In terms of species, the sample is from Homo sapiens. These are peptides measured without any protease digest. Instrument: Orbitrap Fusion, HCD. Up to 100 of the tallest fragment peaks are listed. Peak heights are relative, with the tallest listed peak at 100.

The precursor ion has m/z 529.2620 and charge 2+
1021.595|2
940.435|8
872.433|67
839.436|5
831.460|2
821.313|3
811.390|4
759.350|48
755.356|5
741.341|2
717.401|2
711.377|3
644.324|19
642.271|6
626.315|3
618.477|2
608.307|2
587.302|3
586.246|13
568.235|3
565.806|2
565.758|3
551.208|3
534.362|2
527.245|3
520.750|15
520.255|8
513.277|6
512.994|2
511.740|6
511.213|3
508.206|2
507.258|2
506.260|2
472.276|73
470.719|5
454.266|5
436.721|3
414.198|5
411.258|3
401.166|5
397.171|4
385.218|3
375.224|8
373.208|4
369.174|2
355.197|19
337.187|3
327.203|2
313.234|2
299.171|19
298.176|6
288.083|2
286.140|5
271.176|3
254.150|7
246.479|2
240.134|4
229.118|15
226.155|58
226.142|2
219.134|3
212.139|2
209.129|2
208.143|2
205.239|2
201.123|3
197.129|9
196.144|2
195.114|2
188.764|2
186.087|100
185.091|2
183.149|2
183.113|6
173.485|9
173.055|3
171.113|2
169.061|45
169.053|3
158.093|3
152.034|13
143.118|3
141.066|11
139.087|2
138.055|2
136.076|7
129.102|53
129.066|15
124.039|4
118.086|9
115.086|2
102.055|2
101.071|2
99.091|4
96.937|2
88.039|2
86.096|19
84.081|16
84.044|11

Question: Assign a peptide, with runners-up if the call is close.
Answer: GQLDGDPKEV
Confidence: 99%

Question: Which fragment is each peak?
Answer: imm E-H2O (84.044) | imm K-NH3 (84.081) | imm L/I (86.096) | imm D (88.039) | imm Q (101.071) | imm E (102.055) | y1 (118.086) | a2 (158.093) | b2-NH3 (169.061) | int(DG) (173.055) | b2 (186.087) | int(PK) (226.155) | y2-H2O (229.118) | a3 (271.176) | int(LDG) (286.140) | int(DGD) (288.083) | b3 (299.171) | int(PKE-H2O) (337.187) | int(PKE) (355.197) | y3 (375.224) | b4-NH3 (397.171) | int(LDGD) (401.166) | b4 (414.198) | y8²⁺ (436.721) | y4-H2O (454.266) | b9²⁺ (470.719) | y4 (472.276) | parent-H2O²⁺ (520.255) | parent-NH3²⁺ (520.750) | b6-H2O (568.235) | b6 (586.246) | y5 (587.302) | y6-H2O (626.315) | y6 (644.324) | y7-H2O (741.341) | y7 (759.350) | b8 (811.390) | y8 (872.433) | b9 (940.435)

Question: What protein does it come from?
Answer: Phosphatidylinositol-3,5-bisphosphate 3-phosphatase MTMR6 (MTMR6, Q9Y217), residues 384 to 393.

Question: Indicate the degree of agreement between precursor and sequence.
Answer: A theoretical m/z of 529.2617 puts the error at +0.7 ppm.

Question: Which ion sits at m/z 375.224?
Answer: The peak at m/z 375.224 is the ion y3, which here means the last 3 residues (KEV), charge 1+.